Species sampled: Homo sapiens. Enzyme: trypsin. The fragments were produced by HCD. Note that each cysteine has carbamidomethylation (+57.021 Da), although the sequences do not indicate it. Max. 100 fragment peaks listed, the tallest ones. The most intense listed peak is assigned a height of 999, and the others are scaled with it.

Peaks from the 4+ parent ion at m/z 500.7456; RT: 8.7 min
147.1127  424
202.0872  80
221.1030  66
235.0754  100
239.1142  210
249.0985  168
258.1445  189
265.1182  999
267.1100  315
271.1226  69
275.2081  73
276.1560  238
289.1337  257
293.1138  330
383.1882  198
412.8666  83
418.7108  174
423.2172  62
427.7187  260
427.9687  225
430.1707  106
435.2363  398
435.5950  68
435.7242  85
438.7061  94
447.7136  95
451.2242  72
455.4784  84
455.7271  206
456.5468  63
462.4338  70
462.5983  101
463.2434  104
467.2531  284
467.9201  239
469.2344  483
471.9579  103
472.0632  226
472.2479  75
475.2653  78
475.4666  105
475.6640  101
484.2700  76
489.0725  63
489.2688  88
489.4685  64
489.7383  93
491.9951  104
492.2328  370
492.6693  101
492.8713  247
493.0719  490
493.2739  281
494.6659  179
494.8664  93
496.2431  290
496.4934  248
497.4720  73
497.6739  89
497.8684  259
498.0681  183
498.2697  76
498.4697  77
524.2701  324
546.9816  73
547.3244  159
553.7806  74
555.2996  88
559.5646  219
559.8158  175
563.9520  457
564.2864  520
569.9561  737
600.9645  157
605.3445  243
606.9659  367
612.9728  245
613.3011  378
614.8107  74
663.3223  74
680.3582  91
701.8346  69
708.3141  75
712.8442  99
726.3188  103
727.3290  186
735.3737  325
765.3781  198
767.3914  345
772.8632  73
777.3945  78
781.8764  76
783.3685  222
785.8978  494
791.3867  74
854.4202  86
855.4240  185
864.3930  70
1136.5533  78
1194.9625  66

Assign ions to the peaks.
- y1, 147.11
- y2, 275.21
- y3, 435.24
- y5, 605.34
- y6, 765.38
- y6^2, 383.19
- y7^2, 447.71
- y12^2, 735.37
- y13^2, 785.90
- y13^3, 524.27
- y14^2, 854.42
- y14^3, 569.96
- y15^3, 612.97
- b2, 293.11
- b3, 430.17
- b9^2, 553.78
- b13^2, 783.37
- y7-H2O^2, 438.71
- y13-NH3^2, 777.39
- b7-NH3, 855.42
- b7-H2O^2, 427.72
- a2, 265.12
- parent-H2O^4, 496.24
- parent-NH3^4, 496.49

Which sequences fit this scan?
YEHTGKRPHECGICKK
Confidence in the match: confident

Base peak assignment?
Assignment for m/z 265.1182: a2, i.e. the first 2 residues (YE), charge 1+, minus CO.